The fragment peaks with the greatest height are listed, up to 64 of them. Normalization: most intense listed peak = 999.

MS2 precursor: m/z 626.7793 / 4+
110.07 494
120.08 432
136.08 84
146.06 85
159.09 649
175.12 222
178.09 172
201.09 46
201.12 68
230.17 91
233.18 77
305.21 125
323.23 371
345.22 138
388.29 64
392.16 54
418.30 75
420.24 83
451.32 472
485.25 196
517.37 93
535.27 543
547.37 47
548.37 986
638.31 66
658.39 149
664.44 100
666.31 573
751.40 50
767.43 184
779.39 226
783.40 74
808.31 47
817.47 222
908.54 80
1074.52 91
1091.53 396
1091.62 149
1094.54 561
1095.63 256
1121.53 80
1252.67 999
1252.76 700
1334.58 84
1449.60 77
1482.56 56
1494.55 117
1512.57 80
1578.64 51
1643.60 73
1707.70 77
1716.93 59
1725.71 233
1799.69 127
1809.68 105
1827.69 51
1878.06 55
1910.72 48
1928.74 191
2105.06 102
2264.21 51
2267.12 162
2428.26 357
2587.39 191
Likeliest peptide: (tmtpro)-DDMIFEDC(cam)GSMPSEPK(tmtpro) plus a calcium ion in place of two protons (+37.947 Da), site not determined
Certainty: 0.90
Next best: none in contention
From protein: Sodium/potassium-transporting ATPase subunit beta-1 (Atp1b1, P07340); Residues: 119-134
Fragment annotation:
- 451.32: y1
- 548.37: y2
- 1449.60: y10
- 1578.64: y11
- 1725.71: y12
- 420.24: b1
- 535.27: b2
- 666.31: b3
- 779.39: b4
- 1512.57: b10
- 1643.60: b11
- 1827.69: b13
- 1707.70: y12-H2O
- 1494.55: b10-H2O
- 1809.68: b13-H2O
- 638.31: a3
- 751.40: a4
- 1799.69: a13
- 120.08: imm F
- 305.21: cleaved tag

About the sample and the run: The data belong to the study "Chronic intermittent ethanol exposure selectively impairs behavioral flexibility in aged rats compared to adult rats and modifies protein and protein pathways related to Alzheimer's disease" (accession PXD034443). The specimen is from Rattus norvegicus. Sample details: material: hippocampus; time: aged (70 weeks old at start); tmt mix: ethanol gavage and water gavage rats; fraction: 11. Proteolysis: trypsin. Data acquired on Q Exactive HF.